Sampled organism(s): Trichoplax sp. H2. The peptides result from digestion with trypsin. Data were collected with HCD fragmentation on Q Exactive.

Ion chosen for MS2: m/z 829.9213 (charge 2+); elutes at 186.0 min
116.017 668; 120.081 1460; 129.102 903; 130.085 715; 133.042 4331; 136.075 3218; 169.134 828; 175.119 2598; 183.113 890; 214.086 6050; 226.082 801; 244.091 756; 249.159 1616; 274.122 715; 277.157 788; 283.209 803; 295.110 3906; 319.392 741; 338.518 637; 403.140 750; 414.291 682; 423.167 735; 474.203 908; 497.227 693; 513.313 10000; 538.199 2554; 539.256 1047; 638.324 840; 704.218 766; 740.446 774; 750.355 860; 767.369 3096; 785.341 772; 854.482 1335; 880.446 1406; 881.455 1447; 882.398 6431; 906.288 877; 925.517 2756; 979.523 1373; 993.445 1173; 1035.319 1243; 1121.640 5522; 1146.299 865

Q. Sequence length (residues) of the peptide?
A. Residue count: 15.

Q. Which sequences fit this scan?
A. FM(+15.99)QDPVANNIPGAIR (99%)

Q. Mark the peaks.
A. 175.119 (y1), 513.313 (y5), 740.446 (y7), 854.482 (y8), 925.517 (y9), 1121.640 (y11), 295.110 (b2), 423.167 (b3), 538.199 (b4), 120.081 (immonium F)

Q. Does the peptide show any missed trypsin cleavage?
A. Zero.